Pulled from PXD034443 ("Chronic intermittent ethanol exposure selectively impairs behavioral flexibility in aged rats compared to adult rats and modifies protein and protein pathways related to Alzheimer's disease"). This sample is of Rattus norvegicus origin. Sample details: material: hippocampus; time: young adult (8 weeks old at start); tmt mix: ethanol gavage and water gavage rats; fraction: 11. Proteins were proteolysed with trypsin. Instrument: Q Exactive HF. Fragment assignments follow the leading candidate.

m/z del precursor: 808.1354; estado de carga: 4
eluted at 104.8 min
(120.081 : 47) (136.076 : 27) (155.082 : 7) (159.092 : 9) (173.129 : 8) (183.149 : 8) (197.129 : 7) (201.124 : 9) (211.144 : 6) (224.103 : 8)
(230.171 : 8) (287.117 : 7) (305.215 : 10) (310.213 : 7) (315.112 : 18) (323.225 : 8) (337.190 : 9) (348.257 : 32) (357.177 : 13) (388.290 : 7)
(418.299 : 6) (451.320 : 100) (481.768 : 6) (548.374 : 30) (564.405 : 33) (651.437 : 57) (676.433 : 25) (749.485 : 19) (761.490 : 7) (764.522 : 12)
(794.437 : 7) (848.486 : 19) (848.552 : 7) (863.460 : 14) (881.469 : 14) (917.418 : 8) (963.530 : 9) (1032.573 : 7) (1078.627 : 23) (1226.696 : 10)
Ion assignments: immonium F 120.081, immonium Y 136.076, internal PG 155.082, a2 201.124, cleaved tag 305.215, internal PGC[+57.0215] 315.112, b3 357.177, y1 451.320, y2 564.405, y3 651.437, y4 764.522, y7 1078.627
Peptide matches: {"VEQLC[+57.0215]SGAAYC[+57.0215]QFMDMLFPGC[+57.0215]ISLK[+304.2071]": "good, 90%"}
PTMs: carbamidomethylation on C5, carbamidomethylation on C11, carbamidomethylation on C21 and a TMTpro tag on K25
Share of listed intensity explained: 53%
Cleavages seen: 6 of 24
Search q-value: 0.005